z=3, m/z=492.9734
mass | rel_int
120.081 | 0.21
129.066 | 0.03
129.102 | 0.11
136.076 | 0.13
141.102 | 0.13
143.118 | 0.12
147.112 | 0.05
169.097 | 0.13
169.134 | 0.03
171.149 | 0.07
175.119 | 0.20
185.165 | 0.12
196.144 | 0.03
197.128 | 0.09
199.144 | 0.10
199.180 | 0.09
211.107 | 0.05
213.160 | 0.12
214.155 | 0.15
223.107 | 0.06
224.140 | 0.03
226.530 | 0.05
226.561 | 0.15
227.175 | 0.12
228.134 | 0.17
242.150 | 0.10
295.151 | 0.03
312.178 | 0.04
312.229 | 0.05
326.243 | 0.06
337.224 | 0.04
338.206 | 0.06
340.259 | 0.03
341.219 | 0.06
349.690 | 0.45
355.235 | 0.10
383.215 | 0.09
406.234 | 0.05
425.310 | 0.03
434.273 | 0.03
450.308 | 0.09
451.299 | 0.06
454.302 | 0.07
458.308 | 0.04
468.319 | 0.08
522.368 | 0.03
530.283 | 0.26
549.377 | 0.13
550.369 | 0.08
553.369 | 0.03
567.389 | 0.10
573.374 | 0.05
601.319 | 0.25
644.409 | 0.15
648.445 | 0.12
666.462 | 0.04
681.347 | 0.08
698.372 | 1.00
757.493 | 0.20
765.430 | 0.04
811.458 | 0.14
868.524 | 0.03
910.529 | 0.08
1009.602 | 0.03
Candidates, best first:
  QLLLVVLPAFAHR - 99%
Chemical formula: C71H117N19O15 | Calculated mass: 1475.8977 Da | Error: +0.5 ppm
Assigned peaks:
120.081  imm(F)
141.102  internal PA-28
169.097  internal PA
171.149  internal VV-28
175.119  y1
185.165  internal LV-28
199.144  internal VV
199.180  internal LL-28
213.160  internal LV
214.155  a2
224.140  b2-18
227.175  internal LL
242.150  b2
295.151  y2-17
312.178  y2
312.229  internal LVV
326.243  internal LLV
337.224  b3-18
338.206  b3-17
340.259  internal LLL
349.690  y6(2+)
355.235  b3
383.215  y3
406.234  y7(2+)
425.310  internal LLVV
450.308  b4-18
468.319  b4
530.283  y4
549.377  b5-18
567.389  b5
601.319  y5
648.445  b6-18
666.462  b6
681.347  y6-17
698.372  y6
811.458  y7
910.529  y8
1009.602  y9

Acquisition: Source species: Fervidobacterium pennivorans DSM 9078. Sample details: strain: DSM 9078; genome: CP003260. Proteolysis was carried out with trypsin. The instrument used was Orbitrap Exploris 480.